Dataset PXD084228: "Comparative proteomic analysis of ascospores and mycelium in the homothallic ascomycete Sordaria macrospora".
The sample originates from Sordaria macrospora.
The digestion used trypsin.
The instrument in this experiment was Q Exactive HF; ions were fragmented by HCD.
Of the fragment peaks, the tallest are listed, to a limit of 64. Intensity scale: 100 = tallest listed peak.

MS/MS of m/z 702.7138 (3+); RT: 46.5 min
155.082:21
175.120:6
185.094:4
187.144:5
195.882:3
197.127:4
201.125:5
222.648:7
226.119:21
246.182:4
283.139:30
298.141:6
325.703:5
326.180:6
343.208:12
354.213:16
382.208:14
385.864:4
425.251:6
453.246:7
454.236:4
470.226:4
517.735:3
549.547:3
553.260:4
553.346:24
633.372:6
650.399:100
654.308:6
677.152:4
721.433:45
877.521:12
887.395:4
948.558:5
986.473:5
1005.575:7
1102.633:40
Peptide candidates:
* ESVATTTSAGVPGAGVAPPLPAR (90%)
Mods: none | Chemical formula: C91H152N26O31 | Theoretical neutral mass: 2105.1117 Da | Bond coverage: 9 of 22 | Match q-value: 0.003 | Source protein: Uncharacterized protein (SMACR_00385, A0A8S8ZJE9) | Position in protein: 23-45 | Taxon: Sordaria macrospora | Measured neutral mass: 2105.120 Da | Termini: one end was not made by the enzyme | Residues whose order the peaks leave open: E1-V11, G15-V16, P19-L20, P21-A22
Fragment ions: 175.120 y1; 343.208 y3; 553.346 y5; 650.399 y6; 325.703 y6++; 721.433 y7; 877.521 y9; 948.558 y10; 1005.575 y11; 1102.633 y12; 326.180 y3-NH3; 633.372 y6-NH3; 298.141 b3-H2O; 470.226 b5-H2O; 887.395 b10-H2O; 986.473 b11-H2O; 155.082 internal-PG; 197.127 internal-VP; 226.119 internal-PGA; 283.139 internal-PGAG; 382.208 internal-PGAGV; 453.246 internal-PGAGVA